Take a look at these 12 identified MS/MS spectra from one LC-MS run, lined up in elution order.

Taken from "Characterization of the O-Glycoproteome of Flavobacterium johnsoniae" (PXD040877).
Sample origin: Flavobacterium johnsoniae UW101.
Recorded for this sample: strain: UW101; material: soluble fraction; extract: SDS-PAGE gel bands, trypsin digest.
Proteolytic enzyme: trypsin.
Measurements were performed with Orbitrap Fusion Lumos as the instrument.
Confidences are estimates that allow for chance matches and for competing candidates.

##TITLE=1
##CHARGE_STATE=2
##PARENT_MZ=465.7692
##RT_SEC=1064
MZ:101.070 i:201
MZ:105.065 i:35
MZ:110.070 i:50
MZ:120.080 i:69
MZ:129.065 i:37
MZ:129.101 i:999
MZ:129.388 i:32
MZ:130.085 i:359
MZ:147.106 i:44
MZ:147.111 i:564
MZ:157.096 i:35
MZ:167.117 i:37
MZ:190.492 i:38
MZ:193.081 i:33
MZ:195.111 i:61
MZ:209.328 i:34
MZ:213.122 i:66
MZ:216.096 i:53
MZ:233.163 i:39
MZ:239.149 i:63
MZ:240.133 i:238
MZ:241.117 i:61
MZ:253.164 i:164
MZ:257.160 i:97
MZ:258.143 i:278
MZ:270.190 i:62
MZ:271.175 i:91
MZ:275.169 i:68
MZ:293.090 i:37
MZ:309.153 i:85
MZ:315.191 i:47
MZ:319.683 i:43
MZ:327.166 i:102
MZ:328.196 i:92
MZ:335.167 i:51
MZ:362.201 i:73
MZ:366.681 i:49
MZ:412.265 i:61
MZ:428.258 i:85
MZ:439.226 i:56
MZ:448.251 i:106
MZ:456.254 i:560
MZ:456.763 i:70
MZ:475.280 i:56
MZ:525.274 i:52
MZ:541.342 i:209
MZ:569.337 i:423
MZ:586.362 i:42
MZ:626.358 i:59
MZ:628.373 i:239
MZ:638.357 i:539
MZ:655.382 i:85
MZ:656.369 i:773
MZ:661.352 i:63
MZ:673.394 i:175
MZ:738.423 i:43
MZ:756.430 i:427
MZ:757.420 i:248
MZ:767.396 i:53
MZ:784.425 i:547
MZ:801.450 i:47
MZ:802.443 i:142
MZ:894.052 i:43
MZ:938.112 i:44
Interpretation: LRGELSQK
Assignment confidence: 0.99
Elemental formula: C39H71N13O13
Calculated mass: 929.5294 Da
Bond coverage: 5 of 7
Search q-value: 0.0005
Neutral mass: 929.524 Da
Annotated peaks:
m/z 147.111: y1+
m/z 275.169: y2+
m/z 362.201: y3+
m/z 475.280: y4+
m/z 661.352: y6+
m/z 270.190: b2+
m/z 456.254: b4+
m/z 569.337: b5+
m/z 656.369: b6+
m/z 784.425: b7+
m/z 129.101: y1-H2O+
m/z 130.085: y1-NH3+
m/z 257.160: y2-H2O+
m/z 258.143: y2-NH3+
m/z 253.164: b2-NH3+
m/z 439.226: b4-NH3+
m/z 638.357: b6-H2O+
m/z 319.683: b6-H2O++
m/z 767.396: b7-NH3+
m/z 428.258: a4+
m/z 541.342: a5+
m/z 628.373: a6+
m/z 756.430: a7+
m/z 456.763: prec-H2O++
m/z 216.096: int(SQ)
m/z 101.070: immonium Q

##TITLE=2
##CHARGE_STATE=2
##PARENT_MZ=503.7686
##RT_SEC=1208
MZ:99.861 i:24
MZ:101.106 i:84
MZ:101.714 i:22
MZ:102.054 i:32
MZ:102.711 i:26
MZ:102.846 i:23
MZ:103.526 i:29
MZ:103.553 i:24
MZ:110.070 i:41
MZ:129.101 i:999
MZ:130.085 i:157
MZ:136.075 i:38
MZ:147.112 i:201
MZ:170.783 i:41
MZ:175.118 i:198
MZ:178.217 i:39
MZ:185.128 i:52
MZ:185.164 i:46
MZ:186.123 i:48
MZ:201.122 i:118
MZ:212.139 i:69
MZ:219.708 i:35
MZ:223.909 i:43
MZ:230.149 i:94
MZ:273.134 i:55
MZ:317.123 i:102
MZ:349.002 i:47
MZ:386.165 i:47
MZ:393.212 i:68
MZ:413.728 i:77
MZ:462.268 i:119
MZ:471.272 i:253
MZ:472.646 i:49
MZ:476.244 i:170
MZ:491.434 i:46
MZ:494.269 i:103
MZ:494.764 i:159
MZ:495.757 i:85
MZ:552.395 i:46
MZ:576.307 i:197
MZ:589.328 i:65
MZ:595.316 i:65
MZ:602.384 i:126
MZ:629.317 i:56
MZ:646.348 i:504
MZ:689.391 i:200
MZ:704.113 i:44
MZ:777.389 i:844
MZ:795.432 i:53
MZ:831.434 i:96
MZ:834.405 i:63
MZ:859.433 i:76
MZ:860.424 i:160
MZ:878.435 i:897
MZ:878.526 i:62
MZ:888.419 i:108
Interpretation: KTMGIATER
Assignment confidence: 0.99
Elemental formula: C41H75N13O14S
Calculated mass: 1005.5277 Da
Bond coverage: 6 of 8
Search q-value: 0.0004
Neutral mass: 1005.523 Da
Annotated peaks:
m/z 175.118: y1+
m/z 476.244: y4+
m/z 589.328: y5+
m/z 646.348: y6+
m/z 777.389: y7+
m/z 878.435: y8+
m/z 230.149: b2+
m/z 629.317: y6-NH3+
m/z 860.424: y8-H2O+
m/z 212.139: b2-H2O+
m/z 101.106: a1+
m/z 494.764: prec-H2O++
m/z 185.128: int(IA)
m/z 102.054: immonium E

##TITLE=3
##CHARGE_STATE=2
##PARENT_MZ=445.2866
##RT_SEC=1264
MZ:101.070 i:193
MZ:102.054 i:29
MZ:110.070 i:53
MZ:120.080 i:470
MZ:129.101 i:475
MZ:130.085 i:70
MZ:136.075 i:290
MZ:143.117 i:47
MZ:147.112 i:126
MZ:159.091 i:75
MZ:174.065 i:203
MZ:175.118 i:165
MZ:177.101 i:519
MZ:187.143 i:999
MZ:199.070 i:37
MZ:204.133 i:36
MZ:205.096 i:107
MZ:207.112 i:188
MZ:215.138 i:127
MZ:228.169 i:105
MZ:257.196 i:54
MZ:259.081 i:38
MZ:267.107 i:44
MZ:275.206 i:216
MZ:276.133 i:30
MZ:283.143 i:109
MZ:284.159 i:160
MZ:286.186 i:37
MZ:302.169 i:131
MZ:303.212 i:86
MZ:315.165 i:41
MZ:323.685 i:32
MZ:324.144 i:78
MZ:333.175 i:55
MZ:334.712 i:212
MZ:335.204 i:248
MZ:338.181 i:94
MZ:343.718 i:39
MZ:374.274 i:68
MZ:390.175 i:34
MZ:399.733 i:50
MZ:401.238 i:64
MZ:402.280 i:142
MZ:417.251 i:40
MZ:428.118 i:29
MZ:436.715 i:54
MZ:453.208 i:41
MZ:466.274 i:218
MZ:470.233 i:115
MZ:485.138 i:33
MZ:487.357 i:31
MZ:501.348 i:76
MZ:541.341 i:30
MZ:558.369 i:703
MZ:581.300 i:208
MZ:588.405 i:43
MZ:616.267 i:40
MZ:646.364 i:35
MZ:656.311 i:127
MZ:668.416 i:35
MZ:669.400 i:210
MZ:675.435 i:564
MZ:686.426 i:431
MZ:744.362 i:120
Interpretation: TISTIVKK
Assignment confidence: 0.99
Elemental formula: C40H76N10O12
Calculated mass: 888.5644 Da
Bond coverage: 6 of 7
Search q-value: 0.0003
Neutral mass: 888.559 Da
Annotated peaks:
m/z 147.112: y1+
m/z 275.206: y2+
m/z 374.274: y3+
m/z 487.357: y4+
m/z 588.405: y5+
m/z 675.435: y6+
m/z 215.138: b2+
m/z 302.169: b3+
m/z 129.101: y1-H2O+
m/z 130.085: y1-NH3+
m/z 257.196: y2-H2O+
m/z 284.159: b3-H2O+
m/z 187.143: a2+
m/z 401.238: int(STIV)
Likely interfering peptide: GFQGVVKR/2 at m/z 445.76, with y1+ 175.118, b2+ 205.096, y2+ 303.212, b4+ 390.175, y3+ 402.280, y4+ 501.348, y5+ 558.369, y6+ 686.426

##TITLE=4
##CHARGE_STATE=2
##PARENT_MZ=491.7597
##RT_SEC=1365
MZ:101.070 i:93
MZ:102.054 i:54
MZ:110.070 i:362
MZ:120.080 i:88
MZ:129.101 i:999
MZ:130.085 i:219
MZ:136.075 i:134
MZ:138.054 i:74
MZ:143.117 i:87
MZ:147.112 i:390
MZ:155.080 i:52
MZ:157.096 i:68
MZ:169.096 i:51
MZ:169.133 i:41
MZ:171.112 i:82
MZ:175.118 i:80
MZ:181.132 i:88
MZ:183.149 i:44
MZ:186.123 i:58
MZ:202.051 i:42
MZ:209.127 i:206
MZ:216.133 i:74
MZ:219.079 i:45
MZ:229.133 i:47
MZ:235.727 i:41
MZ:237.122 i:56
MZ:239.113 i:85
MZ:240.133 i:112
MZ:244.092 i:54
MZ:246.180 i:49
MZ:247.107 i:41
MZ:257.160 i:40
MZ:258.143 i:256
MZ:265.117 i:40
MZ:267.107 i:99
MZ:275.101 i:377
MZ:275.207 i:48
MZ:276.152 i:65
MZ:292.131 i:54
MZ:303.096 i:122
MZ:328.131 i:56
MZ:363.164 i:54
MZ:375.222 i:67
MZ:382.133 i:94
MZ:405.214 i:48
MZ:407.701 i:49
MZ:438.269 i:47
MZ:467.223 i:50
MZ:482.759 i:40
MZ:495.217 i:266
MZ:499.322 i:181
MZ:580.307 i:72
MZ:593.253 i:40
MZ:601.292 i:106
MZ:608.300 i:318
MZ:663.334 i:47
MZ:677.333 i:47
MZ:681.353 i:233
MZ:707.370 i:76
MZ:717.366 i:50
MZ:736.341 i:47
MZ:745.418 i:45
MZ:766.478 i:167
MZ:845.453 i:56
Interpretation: HEDLIVEK
Assignment confidence: 0.99
Elemental formula: C43H71N11O15
Calculated mass: 981.5131 Da
Bond coverage: 7 of 7
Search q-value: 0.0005
Neutral mass: 981.505 Da
Annotated peaks:
m/z 147.112: y1+
m/z 276.152: y2+
m/z 375.222: y3+
m/z 845.453: y7+
m/z 267.107: b2+
m/z 382.133: b3+
m/z 495.217: b4+
m/z 608.300: b5+
m/z 707.370: b6+
m/z 129.101: y1-H2O+
m/z 130.085: y1-NH3+
m/z 258.143: y2-H2O+
m/z 239.113: a2+
m/z 467.223: a4+
m/z 580.307: a5+
m/z 482.759: prec-H2O++
m/z 102.054: immonium E
m/z 110.070: immonium H

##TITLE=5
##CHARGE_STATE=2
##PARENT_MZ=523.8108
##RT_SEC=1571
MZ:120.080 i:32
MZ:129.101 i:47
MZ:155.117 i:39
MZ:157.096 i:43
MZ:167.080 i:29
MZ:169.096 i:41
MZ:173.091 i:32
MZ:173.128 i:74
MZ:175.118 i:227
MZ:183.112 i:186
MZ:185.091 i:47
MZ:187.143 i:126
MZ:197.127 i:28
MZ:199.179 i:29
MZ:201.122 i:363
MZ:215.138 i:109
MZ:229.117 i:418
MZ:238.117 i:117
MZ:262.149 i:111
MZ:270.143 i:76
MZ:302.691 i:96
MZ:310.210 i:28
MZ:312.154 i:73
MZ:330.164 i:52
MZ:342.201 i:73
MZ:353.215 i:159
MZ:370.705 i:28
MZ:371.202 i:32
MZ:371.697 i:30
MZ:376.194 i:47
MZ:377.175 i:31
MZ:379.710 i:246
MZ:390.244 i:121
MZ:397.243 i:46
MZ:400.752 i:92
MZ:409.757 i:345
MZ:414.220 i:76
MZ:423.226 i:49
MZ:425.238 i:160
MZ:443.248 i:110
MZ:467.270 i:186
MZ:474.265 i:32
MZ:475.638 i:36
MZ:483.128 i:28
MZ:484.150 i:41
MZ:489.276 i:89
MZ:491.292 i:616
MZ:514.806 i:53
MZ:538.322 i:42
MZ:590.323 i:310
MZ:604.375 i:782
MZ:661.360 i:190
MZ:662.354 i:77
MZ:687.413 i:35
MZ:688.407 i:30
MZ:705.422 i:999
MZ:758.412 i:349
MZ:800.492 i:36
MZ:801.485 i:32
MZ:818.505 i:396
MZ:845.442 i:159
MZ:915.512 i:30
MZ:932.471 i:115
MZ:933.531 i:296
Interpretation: LDLTITSKR
Assignment confidence: 0.99
Elemental formula: C45H83N13O15
Calculated mass: 1045.6132 Da
Bond coverage: 7 of 8
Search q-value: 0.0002
Neutral mass: 1045.607 Da
Annotated peaks:
m/z 175.118: y1+
m/z 390.244: y3+
m/z 491.292: y4+
m/z 604.375: y5+
m/z 302.691: y5++
m/z 705.422: y6+
m/z 353.215: y6++
m/z 818.505: y7+
m/z 409.757: y7++
m/z 933.531: y8+
m/z 467.270: y8++
m/z 229.117: b2+
m/z 342.201: b3+
m/z 443.248: b4+
m/z 474.265: y4-NH3+
m/z 687.413: y6-H2O+
m/z 800.492: y7-H2O+
m/z 801.485: y7-NH3+
m/z 400.752: y7-H2O++
m/z 425.238: b4-H2O+
m/z 538.322: b5-H2O+
m/z 201.122: a2+
m/z 514.806: prec-H2O++
m/z 187.143: int(LT-CO)
m/z 197.127: int(LT-H2O)
m/z 215.138: int(LT)
m/z 312.154: int(DLT-H2O)
m/z 330.164: int(DLT)
Likely interfering peptide: LSSPATLNSR/2 at m/z 523.28, with y2+ 262.149, y3+ 376.194, y4+ 489.276, y5+ 590.323, y6+ 661.360, y7+ 758.412, y8+ 845.442, y9+ 932.471

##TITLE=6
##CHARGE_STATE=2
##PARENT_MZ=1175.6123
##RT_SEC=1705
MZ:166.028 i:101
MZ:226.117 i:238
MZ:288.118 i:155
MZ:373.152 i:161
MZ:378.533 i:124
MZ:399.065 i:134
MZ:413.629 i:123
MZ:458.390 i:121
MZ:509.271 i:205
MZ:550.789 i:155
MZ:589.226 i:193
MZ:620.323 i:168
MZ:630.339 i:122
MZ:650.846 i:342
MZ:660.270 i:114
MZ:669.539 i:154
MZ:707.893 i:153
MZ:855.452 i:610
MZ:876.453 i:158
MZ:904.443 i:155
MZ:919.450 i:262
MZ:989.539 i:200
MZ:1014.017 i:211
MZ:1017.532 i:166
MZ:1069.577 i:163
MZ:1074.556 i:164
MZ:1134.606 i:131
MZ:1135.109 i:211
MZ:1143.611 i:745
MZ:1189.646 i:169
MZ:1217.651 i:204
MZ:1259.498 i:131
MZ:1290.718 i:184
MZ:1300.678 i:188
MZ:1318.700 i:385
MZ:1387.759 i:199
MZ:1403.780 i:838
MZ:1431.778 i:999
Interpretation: RAPSAHHFLTVTLPQM(ox)SEALK
Assignment confidence: 0.90
Elemental formula: C104H168N30O30S
Calculated mass: 2349.2263 Da
Bond coverage: 6 of 20
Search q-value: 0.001
Neutral mass: 2349.210 Da
Annotated peaks:
m/z 919.450: y8+
m/z 620.323: b6+
m/z 904.443: b8+
m/z 1017.532: b9+
m/z 1217.651: b11+
m/z 1318.700: b12+
m/z 1431.778: b13+
m/z 630.339: y6-CH4SO+
m/z 855.452: y8-CH4SO+
m/z 1069.577: y10-CH4SO+
m/z 550.789: b10-H2O++
m/z 1300.678: b12-H2O+
m/z 650.846: b12-H2O++
m/z 876.453: a8+
m/z 989.539: a9+
m/z 1189.646: a11+
m/z 1403.780: a13+
m/z 1143.611: prec-CH4SO++
m/z 288.118: int(SEA)
m/z 373.152: int(PQM(ox))
m/z 589.226: int(PQM(ox)SE)

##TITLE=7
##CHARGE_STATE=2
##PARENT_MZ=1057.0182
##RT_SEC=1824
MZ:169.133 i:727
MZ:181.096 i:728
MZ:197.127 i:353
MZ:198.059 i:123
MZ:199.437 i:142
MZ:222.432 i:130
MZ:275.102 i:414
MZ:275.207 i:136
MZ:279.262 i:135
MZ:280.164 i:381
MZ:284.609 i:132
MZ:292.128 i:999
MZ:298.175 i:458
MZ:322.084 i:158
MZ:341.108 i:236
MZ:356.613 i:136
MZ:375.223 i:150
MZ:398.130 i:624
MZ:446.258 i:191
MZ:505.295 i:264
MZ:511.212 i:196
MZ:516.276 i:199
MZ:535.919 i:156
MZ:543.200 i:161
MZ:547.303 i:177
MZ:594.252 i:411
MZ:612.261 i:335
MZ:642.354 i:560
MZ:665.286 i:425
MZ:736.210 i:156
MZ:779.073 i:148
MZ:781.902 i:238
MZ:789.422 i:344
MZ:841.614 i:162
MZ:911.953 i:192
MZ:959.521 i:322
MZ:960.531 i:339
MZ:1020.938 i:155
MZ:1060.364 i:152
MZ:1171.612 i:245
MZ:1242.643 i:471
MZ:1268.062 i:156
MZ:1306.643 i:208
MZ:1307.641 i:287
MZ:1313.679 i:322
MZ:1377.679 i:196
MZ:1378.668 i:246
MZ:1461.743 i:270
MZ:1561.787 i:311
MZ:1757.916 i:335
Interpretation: YQPVTFAAM(ox)EGIFHTEKK
Assignment confidence: 0.90
Elemental formula: C97H145N23O28S
Calculated mass: 2112.0350 Da
Bond coverage: 8 of 17
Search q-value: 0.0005
Neutral mass: 2112.022 Da
Annotated peaks:
m/z 275.207: y2+
m/z 505.295: y4+
m/z 642.354: y5+
m/z 789.422: y6+
m/z 959.521: y8+
m/z 1306.643: y11+
m/z 1377.679: y12+
m/z 292.128: b2+
m/z 1171.612: y10-CH4SO+
m/z 1242.643: y11-CH4SO+
m/z 1313.679: y12-CH4SO+
m/z 1561.787: y14-CH4SO+
m/z 1757.916: y16-CH4SO+
m/z 275.102: b2-NH3+
m/z 280.164: int(PVT-H2O)
m/z 298.175: int(PVT)
m/z 516.276: int(PVTFA)
m/z 960.531: y8+ isotope
m/z 1307.641: y11+ isotope

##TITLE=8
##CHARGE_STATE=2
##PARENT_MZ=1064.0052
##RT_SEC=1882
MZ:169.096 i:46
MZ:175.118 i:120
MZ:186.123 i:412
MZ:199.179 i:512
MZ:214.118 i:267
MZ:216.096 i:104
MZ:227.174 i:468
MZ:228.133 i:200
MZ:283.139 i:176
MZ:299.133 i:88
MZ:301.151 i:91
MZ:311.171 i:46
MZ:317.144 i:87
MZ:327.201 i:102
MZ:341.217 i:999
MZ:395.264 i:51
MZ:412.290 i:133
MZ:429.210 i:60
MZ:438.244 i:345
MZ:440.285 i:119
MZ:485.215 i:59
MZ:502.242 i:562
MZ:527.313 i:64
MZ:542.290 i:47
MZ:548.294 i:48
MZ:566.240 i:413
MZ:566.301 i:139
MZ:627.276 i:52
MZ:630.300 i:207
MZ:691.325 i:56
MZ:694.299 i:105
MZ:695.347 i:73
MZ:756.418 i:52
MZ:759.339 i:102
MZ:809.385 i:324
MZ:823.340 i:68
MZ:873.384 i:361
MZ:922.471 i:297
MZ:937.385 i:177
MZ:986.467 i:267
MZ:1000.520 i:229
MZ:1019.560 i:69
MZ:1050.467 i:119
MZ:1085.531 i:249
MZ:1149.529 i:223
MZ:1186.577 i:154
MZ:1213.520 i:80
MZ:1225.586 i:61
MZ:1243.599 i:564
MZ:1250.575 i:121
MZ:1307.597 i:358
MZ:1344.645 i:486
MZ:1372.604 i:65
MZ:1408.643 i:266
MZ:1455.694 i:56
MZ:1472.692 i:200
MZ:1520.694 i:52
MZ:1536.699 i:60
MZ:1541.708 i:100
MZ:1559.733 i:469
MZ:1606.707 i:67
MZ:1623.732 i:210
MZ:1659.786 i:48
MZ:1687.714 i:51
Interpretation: LINVSQTGTYINEQPM(ox)M(ox)R
Assignment confidence: 0.99
Elemental formula: C89H147N25O31S2
Calculated mass: 2126.0136 Da
Bond coverage: 12 of 17
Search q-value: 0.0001
Neutral mass: 2125.996 Da
Annotated peaks:
m/z 175.118: y1+
m/z 566.240: y4+
m/z 694.299: y5+
m/z 823.340: y6+
m/z 937.385: y7+
m/z 1050.467: y8+
m/z 1213.520: y9+
m/z 227.174: b2+
m/z 341.217: b3+
m/z 440.285: b4+
m/z 527.313: b5+
m/z 756.418: b7+
m/z 502.242: y4-CH4SO+
m/z 630.300: y5-CH4SO+
m/z 759.339: y6-CH4SO+
m/z 873.384: y7-CH4SO+
m/z 986.467: y8-CH4SO+
m/z 1149.529: y9-CH4SO+
m/z 1250.575: y10-CH4SO+
m/z 1307.597: y11-CH4SO+
m/z 1408.643: y12-CH4SO+
m/z 1536.699: y13-CH4SO+
m/z 1623.732: y14-CH4SO+
m/z 199.179: a2+
m/z 412.290: a4+
m/z 283.139: int(NVS-H2O)
m/z 299.133: int(SQT-H2O)
m/z 301.151: int(NVS)
m/z 317.144: int(SQT)
m/z 327.201: int(INV)
m/z 429.210: int(NVSQ)

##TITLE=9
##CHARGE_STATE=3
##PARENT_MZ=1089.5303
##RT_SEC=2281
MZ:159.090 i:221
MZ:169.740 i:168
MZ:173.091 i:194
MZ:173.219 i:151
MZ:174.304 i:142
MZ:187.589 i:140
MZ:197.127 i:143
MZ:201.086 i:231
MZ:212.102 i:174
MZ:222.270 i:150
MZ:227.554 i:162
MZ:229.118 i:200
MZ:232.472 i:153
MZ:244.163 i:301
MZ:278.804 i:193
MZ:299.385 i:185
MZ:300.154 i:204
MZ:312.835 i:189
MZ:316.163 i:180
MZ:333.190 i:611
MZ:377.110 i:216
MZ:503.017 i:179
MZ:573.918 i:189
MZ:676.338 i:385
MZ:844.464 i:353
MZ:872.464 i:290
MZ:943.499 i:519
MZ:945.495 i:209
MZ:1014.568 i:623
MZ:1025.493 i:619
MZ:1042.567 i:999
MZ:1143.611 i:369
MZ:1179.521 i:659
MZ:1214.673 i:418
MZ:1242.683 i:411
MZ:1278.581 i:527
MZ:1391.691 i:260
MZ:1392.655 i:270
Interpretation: AEVYGRPVAVTVM(ox)NDGSLLVNDDSSNTIWK
Assignment confidence: 0.90
Elemental formula: C141H224N38O49S
Calculated mass: 3265.5925 Da
Bond coverage: 12 of 29
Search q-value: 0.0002
Neutral mass: 3265.569 Da
Annotated peaks:
m/z 333.190: y2+
m/z 1179.521: y10+
m/z 1278.581: y11+
m/z 1391.691: y12+
m/z 201.086: b2+
m/z 300.154: b3+
m/z 676.338: b6+
m/z 872.464: b8+
m/z 943.499: b9+
m/z 1042.567: b10+
m/z 1143.611: b11+
m/z 1242.683: b12+
m/z 316.163: y2-NH3+
m/z 173.091: a2+
m/z 844.464: a8+
m/z 1014.568: a10+
m/z 197.127: int(PV)
m/z 229.118: int(EV)
m/z 377.110: int(M(ox)ND)
m/z 159.090: immonium W

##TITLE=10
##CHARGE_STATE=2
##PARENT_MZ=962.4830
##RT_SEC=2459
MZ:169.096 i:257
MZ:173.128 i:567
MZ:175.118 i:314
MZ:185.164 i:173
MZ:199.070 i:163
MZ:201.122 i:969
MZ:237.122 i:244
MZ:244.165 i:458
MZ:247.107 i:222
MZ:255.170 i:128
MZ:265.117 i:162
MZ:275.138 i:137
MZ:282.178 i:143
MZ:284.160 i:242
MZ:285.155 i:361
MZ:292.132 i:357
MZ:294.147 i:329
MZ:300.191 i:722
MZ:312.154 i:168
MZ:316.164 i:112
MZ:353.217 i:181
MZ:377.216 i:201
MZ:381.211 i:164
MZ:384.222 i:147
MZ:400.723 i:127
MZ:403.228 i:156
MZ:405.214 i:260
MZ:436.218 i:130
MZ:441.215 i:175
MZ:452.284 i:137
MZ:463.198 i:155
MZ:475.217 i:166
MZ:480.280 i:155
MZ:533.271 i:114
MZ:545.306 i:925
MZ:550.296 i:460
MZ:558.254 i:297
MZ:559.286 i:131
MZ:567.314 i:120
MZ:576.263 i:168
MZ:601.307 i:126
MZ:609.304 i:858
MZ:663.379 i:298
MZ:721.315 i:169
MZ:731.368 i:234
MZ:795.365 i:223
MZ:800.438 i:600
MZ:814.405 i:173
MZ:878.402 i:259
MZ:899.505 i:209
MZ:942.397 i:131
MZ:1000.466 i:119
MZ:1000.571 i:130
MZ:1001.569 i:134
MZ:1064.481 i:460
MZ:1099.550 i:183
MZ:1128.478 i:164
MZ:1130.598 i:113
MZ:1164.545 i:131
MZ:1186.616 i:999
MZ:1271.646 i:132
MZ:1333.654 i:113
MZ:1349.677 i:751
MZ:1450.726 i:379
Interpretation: SIVINGLVWM(ox)GEPAFM(ox)K
Assignment confidence: 0.99
Elemental formula: C88H138N20O24S2
Calculated mass: 1922.9634 Da
Bond coverage: 9 of 16
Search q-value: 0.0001
Neutral mass: 1922.951 Da
Annotated peaks:
m/z 294.147: y2+
m/z 441.215: y3+
m/z 609.304: y5+
m/z 795.365: y7+
m/z 942.397: y8+
m/z 1128.478: y9+
m/z 201.122: b2+
m/z 300.191: b3+
m/z 1186.616: b11+
m/z 377.216: y3-CH4SO+
m/z 545.306: y5-CH4SO+
m/z 721.315: y6-NH3+
m/z 731.368: y7-CH4SO+
m/z 878.402: y8-CH4SO+
m/z 463.198: y8-NH3++
m/z 1064.481: y9-CH4SO+
m/z 1333.654: y12-CH4SO+
m/z 282.178: b3-H2O+
m/z 567.314: b6-NH3+
m/z 173.128: a2+
m/z 285.155: int(ING)
m/z 316.164: int(PAF)
m/z 384.222: int(VING)

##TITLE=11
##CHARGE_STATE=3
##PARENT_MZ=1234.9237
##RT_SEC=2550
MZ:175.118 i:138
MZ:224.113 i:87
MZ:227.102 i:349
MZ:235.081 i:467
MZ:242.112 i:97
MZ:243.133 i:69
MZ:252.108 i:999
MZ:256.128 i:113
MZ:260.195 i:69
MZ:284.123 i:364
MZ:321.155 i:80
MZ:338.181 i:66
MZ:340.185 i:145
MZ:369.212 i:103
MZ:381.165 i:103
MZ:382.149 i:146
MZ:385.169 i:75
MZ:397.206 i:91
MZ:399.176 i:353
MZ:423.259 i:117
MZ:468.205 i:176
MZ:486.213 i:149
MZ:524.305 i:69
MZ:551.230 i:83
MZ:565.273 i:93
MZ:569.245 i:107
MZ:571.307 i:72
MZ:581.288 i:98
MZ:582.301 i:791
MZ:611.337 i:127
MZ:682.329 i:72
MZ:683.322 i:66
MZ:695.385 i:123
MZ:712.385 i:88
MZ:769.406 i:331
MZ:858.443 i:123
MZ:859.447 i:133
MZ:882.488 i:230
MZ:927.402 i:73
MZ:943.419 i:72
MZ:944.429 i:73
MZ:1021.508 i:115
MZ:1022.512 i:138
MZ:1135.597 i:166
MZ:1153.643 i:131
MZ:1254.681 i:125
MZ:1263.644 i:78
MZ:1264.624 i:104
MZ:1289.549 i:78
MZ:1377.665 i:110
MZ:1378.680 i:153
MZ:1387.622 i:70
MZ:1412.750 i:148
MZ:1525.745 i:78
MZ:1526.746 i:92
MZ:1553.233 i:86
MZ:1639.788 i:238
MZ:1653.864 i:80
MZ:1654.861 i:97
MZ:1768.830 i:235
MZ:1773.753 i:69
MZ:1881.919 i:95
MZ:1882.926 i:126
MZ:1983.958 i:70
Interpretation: TTGPEIWNDTEGTVTHFVSAM(ox)GTTGTIIGTSTYLK
Assignment confidence: 0.90
Elemental formula: C162H252N40O57S
Calculated mass: 3701.7771 Da
Bond coverage: 11 of 34
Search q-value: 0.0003
Neutral mass: 3701.749 Da
Annotated peaks:
m/z 260.195: y2+
m/z 423.259: y3+
m/z 524.305: y4+
m/z 611.337: y5+
m/z 712.385: y6+
m/z 769.406: y7+
m/z 882.488: y8+
m/z 1153.643: y11+
m/z 1254.681: y12+
m/z 1412.750: y14+
m/z 486.213: b5+
m/z 1653.864: y17-CH4SO+
m/z 242.112: b3-H2O+
m/z 468.205: b5-H2O+
m/z 581.288: b6-H2O+
m/z 256.128: int(TGP)
m/z 284.123: int(GPE)
m/z 338.181: int(VTH)
m/z 340.185: int(PEI)
m/z 385.169: int(TGPE)
m/z 397.206: int(GPEI)
m/z 1654.861: y17-CH4SO+ isotope

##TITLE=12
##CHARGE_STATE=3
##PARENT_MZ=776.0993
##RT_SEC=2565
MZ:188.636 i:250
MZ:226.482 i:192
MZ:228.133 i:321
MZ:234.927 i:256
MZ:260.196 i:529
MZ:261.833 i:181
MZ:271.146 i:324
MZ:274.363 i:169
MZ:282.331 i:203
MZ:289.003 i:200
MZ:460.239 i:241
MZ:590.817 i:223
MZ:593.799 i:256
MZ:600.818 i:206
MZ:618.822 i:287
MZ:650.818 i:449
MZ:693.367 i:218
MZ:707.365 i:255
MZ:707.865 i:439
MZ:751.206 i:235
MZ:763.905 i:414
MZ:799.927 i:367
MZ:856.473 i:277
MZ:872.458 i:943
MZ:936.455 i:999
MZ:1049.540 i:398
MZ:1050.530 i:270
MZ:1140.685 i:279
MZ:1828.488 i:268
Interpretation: M(ox)RTFVIGDIHGGLLALEQVLK
Assignment confidence: 0.90
Elemental formula: C105H176N28O29S
Calculated mass: 2325.2879 Da
Bond coverage: 7 of 20
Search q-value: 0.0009
Neutral mass: 2325.276 Da
Annotated peaks:
m/z 260.196: y2+
m/z 1140.685: y11+
m/z 936.455: b8+
m/z 1049.540: b9+
m/z 593.799: b10++
m/z 650.818: b12++
m/z 707.365: b13++
m/z 763.905: b14++
m/z 872.458: b8-CH4SO+
m/z 228.133: int(GGL)